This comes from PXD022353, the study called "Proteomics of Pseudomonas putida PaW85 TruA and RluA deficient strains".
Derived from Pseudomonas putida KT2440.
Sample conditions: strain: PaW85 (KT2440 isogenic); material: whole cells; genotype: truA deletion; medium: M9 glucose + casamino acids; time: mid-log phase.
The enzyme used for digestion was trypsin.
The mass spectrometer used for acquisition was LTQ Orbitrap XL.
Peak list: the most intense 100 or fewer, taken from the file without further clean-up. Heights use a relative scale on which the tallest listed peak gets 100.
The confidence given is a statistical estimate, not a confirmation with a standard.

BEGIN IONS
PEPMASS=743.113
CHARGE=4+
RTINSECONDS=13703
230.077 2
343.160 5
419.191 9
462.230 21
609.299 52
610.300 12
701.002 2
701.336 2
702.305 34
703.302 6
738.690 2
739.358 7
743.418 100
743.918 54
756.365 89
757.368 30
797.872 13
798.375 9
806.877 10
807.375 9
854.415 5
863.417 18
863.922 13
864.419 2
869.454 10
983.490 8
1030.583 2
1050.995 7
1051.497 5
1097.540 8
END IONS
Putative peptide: MMRPGEPPTKDAAETLFNNLFFSAER (90%)
Mods: none
Elemental formula: C131H201N35O40S2
Calculated monoisotopic mass: 2968.4211 Da
Bond coverage: 10 of 25
Protein: DNA-directed RNA polymerase subunit beta (rpoB, Q88QP2)
Protein positions: 374-399
Protein's organism: Pseudomonas putida
Neutral mass: 2968.423 Da
Residues the ladder does not order: M1-R3, P4-E6, P7-T15, S23-R26
Ion assignments: y4 at 462.230; y5 at 609.299; y6 at 756.365; y7 at 869.454; y8 at 983.490; y9 at 1097.540; b3 at 419.191; b6 at 702.305; b15++ at 806.877; b16++ at 863.417; b19++ at 1050.995; b19+++ at 701.002; b20+++ at 738.690; b15-H2O++ at 797.872; b16-H2O++ at 854.415; y5 isotope at 610.300; b19+++ isotope at 701.336; b6 isotope at 703.302; y6 isotope at 757.368; b15-H2O++ isotope at 798.375; b15++ isotope at 807.375; b16++ isotope at 863.922; b16++ 2nd isotope at 864.419; b19++ isotope at 1051.497